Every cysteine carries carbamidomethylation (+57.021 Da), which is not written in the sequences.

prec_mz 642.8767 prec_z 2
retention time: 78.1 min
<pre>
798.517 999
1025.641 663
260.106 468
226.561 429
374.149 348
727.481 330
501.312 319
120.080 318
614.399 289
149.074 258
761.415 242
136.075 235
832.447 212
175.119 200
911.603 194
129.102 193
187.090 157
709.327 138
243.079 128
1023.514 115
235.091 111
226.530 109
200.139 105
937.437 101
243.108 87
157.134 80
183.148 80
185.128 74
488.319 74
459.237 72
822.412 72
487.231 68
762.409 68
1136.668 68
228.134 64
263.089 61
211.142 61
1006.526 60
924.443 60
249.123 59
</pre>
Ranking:
1) MQNIALLGVVAR	0.99
Elemental formula: C56H101N17O15S
Error: +0.4 ppm
Matched intensity: 59%
Bond coverage: 7 of 11
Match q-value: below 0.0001
Protein's organism: Fervidobacterium pennivorans
Neutral mass: 1283.739 Da
Order not fixed by the main ion series: M1-Q2, G8-A11
Annotated peaks:
internal-IA-CO: 157.134
y1: 175.119
internal-IA: 185.128
internal-NI-CO: 200.139
internal-NI: 228.134
b2-NH3: 243.079
internal-QN: 243.108
b2: 260.106
b3: 374.149
a4: 459.237
b4: 487.231
y5: 501.312
y6: 614.399
y7: 727.481
y8: 798.517
y9: 911.603
y10: 1025.641
y11-NH3: 1136.668

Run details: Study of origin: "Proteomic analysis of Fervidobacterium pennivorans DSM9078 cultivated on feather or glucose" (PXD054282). Derived from Fervidobacterium pennivorans DSM 9078. The sample: strain: DSM 9078; genome: CP003260. Digestion protease: trypsin. Measurements were performed with Orbitrap Exploris 480 as the instrument.